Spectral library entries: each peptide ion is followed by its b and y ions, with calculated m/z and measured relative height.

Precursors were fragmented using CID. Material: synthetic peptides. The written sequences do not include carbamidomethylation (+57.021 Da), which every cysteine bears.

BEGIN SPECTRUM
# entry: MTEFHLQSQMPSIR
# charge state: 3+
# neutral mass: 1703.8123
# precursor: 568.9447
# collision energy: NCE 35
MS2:
233.095=5 "b2"
236.648=6 "y4 2+"
302.168=2 "y5 2+"
362.138=1 "b3"
366.197=1 "y6 2+"
375.235=3 "y3"
409.713=5 "y7 2+"
444.208=8 "b7 2+"
472.288=61 "y4"
473.742=12 "y8 2+"
487.724=4 "b8 2+"
509.206=1 "b4"
530.284=4 "y9 2+"
551.753=23 "b9 2+"
598.814=6 "y10 2+"
603.328=21 "y5"
617.273=16 "b10 2+"
646.265=3 "b5"
665.800=1 "b11 2+"
672.348=18 "y11 2+"
731.387=5 "y6"
736.869=43 "y12 2+"
759.349=3 "b6"
787.393=100 "y13 2+"
818.419=10 "y7"
887.408=5 "b7"
946.477=1 "y8"
974.440=2 "b8"
1102.499=5 "b9"
1233.539=3 "b10"
END SPECTRUM

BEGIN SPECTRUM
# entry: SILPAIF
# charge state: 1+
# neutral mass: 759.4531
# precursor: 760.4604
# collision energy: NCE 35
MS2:
279.170=5 "y2"
447.260=99 "y4"
482.297=11 "b5"
560.344=15 "y5"
595.381=100 "b6"
END SPECTRUM

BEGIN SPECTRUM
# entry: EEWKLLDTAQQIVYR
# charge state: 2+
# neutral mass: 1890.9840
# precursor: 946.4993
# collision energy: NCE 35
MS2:
338.182=15 "y2"
437.251=14 "y3"
445.172=7 "b3"
457.735=3 "b7 2+"
508.258=1 "b8 2+"
543.777=1 "b9 2+"
550.335=8 "y4"
573.267=5 "b4"
607.806=4 "b10 2+"
660.370=3 "y11 2+"
671.836=1 "b11 2+"
678.393=11 "y5"
686.351=21 "b5"
724.417=16 "y12 2+"
728.378=3 "b12 2+"
799.435=33 "b6"
806.452=22 "y6"
817.457=59 "y13 2+"
859.443=3 "b14 2+"
877.489=26 "y7"
881.978=7 "y14 2+"
914.462=64 "b7"
978.537=100 "y8"
1015.509=4 "b8"
1086.547=7 "b9"
1093.564=81 "y9"
1206.648=97 "y10"
1214.605=5 "b10"
1319.732=67 "y11"
1342.664=4 "b11"
1447.827=4 "y12"
1455.748=10 "b12"
1554.816=16 "b13"
1717.880=7 "b14"
END SPECTRUM

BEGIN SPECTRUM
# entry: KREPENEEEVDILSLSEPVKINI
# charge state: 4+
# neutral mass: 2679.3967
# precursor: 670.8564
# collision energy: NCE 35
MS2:
246.145=3 "y2"
342.226=11 "y6 2+"
359.229=1 "y3"
450.263=1 "y8 2+"
487.324=2 "y4"
506.738=2 "b8 2+"
527.930=5 "b13 3+"
571.260=1 "b9 2+"
586.392=1 "y5"
594.635=2 "b15 3+"
620.794=2 "b10 2+"
623.646=6 "b16 3+"
640.341=1 "b5"
678.307=4 "b11 2+"
683.445=51 "y6"
699.011=3 "b18 3+"
732.034=3 "b19 3+"
734.849=14 "b12 2+"
774.732=23 "b20 3+"
791.391=25 "b13 2+"
812.488=67 "y7"
834.907=23 "b14 2+"
850.441=70 "b22 3+"
851.441=100 "y22 3+"
883.427=3 "b7"
891.449=31 "b15 2+"
899.520=8 "y8"
934.965=9 "b16 2+"
999.487=25 "b17 2+"
1097.547=12 "b19 2+"
1099.636=1 "y10"
1161.595=10 "b20 2+"
1218.137=2 "b21 2+"
END SPECTRUM

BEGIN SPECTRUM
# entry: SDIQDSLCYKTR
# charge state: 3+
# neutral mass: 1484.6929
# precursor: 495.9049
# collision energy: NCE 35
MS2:
175.119=3 "y1"
203.066=10 "b2"
316.150=11 "b3"
364.181=4 "y5 2+"
420.723=8 "y6 2+"
444.209=5 "b4"
464.239=23 "y7 2+"
521.753=53 "y8 2+"
559.236=3 "b5"
585.782=72 "y9 2+"
642.324=100 "y10 2+"
699.838=9 "y11 2+"
END SPECTRUM

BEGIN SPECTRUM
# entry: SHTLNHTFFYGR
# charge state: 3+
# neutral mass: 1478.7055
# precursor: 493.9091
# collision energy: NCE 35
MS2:
225.098=36 "b2"
326.146=4 "b3"
345.670=12 "b6 2+"
395.204=12 "y3"
396.193=36 "b7 2+"
469.728=12 "b8 2+"
542.272=28 "y4"
543.262=12 "b9 2+"
577.791=16 "y9 2+"
628.315=100 "y10 2+"
689.341=44 "y5"
690.332=24 "b6"
790.388=12 "y6"
791.379=8 "b7"
END SPECTRUM

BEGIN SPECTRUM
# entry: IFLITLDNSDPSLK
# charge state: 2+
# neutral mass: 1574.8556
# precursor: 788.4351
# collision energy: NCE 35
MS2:
260.197=2 "y2"
261.160=19 "b2"
347.229=4 "y3"
374.244=35 "b3"
444.282=56 "y4"
487.328=16 "b4"
545.275=3 "y10 2+"
559.309=19 "y5"
588.376=20 "b5"
601.817=4 "y11 2+"
646.341=15 "y6"
658.359=16 "y12 2+"
701.460=25 "b6"
731.893=2 "y13 2+"
760.384=23 "y7"
816.487=10 "b7"
875.411=71 "y8"
930.529=5 "b8"
988.495=43 "y9"
1017.562=9 "b9"
1089.542=100 "y10"
1132.589=44 "b10"
1202.626=27 "y11"
1315.710=15 "y12"
1316.673=9 "b12"
1429.757=6 "b13"
END SPECTRUM

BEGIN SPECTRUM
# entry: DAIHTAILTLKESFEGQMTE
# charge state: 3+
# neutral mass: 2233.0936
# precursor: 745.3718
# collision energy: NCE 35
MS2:
249.108=7 "y2"
380.149=6 "y3"
418.237=3 "b8 2+"
437.214=2 "b4"
468.761=2 "b9 2+"
508.207=2 "y4"
525.303=2 "b10 2+"
538.262=2 "b5"
565.229=14 "y5"
589.351=6 "b11 2+"
593.258=2 "y10 2+"
609.299=4 "b6"
649.800=4 "y11 2+"
653.872=7 "b12 2+"
694.271=16 "y6"
697.388=21 "b13 2+"
700.324=4 "y12 2+"
722.383=8 "b7"
756.866=2 "y13 2+"
770.922=10 "b14 2+"
813.408=2 "y14 2+"
835.467=65 "b8"
841.340=10 "y7"
848.927=3 "y15 2+"
863.954=8 "b16 2+"
899.451=2 "y16 2+"
928.372=56 "y8"
936.515=5 "b9"
967.980=2 "y17 2+"
993.504=100 "b18 2+"
1024.522=2 "y18 2+"
1044.027=61 "b19 2+"
1049.599=5 "b10"
1057.414=7 "y9"
1185.509=2 "y10"
END SPECTRUM

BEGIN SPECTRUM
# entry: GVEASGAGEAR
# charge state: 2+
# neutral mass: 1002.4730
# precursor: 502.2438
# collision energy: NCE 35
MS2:
157.097=14 "b2"
175.119=5 "y1"
246.156=24 "y2"
280.643=1 "y6 2+"
286.140=16 "b3"
324.159=3 "y7 2+"
357.177=24 "b4"
375.199=14 "y3"
424.199=55 "y9 2+"
432.220=84 "y4"
444.209=48 "b5"
473.733=4 "y10 2+"
560.279=100 "y6"
572.267=36 "b7"
629.289=11 "b8"
647.311=84 "y7"
718.348=57 "y8"
758.332=12 "b9"
829.369=10 "b10"
847.390=31 "y9"
END SPECTRUM

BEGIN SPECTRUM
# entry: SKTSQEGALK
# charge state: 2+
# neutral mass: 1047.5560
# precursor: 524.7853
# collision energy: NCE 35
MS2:
216.134=29 "b2"
260.197=3 "y2"
317.182=6 "b3"
388.255=10 "y4"
404.214=2 "b4"
481.269=10 "y9 2+"
517.298=10 "y5"
645.357=5 "y6"
661.315=5 "b6"
732.389=32 "y7"
789.374=6 "b8"
833.436=100 "y8"
902.458=16 "b9"
END SPECTRUM

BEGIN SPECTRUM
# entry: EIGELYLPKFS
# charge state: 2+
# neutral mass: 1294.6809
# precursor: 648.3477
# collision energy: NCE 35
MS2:
243.134=4 "b2"
253.118=4 "y2"
300.155=9 "b3"
381.213=4 "y3"
429.198=4 "b4"
478.266=100 "y4"
527.284=2 "y9 2+"
542.282=8 "b5"
583.826=2 "y10 2+"
591.350=40 "y5"
595.826=15 "b10 2+"
705.345=14 "b6"
754.413=41 "y6"
818.429=41 "b7"
867.497=19 "y7"
915.482=2 "b8"
996.540=2 "y8"
1043.577=7 "b9"
1053.562=17 "y9"
1190.646=2 "b10"
END SPECTRUM